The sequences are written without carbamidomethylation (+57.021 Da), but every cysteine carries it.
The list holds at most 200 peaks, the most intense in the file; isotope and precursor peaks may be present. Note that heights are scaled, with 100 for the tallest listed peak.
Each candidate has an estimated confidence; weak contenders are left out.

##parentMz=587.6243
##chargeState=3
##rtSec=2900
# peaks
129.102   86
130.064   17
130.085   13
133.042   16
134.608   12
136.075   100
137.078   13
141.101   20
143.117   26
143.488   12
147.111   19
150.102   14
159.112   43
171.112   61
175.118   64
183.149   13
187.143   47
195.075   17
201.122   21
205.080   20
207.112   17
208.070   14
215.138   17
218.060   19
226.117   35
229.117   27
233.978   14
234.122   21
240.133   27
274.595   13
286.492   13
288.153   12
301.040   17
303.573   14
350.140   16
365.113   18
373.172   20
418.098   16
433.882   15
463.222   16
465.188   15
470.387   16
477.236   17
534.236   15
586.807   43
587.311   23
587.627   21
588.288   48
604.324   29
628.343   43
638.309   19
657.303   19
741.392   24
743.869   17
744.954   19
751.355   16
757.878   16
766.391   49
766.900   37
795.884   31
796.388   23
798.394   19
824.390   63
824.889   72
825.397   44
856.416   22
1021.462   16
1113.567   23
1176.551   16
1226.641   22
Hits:
1) IGSVEVRPMKELGCAD	90%
Mods: only the fixed ones; Monoisotopic mass: 1759.8597 Da; Mass error: -4.9 ppm; From protein: YCII-related domain-containing protein (NITMOv2_0457, A0A0K2G7F8); Position in protein: 104-119; Observed mass: 1759.851 Da
Fragment ions: imm. C(cam) at 133.042, a(2)+ at 143.117, b(2)+ at 171.112, y(2)+ at 205.080, b(3)-H2O+ at 240.133, y(3)+ at 365.113, int GSVE at 373.172, precursor+++ at 587.627, y(11)++ at 638.309, y(13)-NH3++ at 743.869, y(14)++ at 795.884, y(14)++ isotope at 796.388, y(15)++ at 824.390, y(15)++ isotope at 824.889, y(15)++ 2nd isotope at 825.397, y(10)+ at 1176.551, b(11)+ at 1226.641

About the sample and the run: Species sampled: Nitrospira moscoviensis. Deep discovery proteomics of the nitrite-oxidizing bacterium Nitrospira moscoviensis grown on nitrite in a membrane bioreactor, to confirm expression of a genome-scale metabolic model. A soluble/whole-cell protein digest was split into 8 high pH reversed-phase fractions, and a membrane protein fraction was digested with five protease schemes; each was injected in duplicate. Experimental condition: run type: fraction series; strain: M-1; genome: NZ_CP011801.1; material: cells; medium: NOB mineral salts medium with nitrite; setting: membrane bioreactor, steady state; extract: soluble protein fraction, high pH reversed-phase fractionated; fraction: high pH fraction 4. For digestion, trypsin was used. Instrument used: Q Exactive.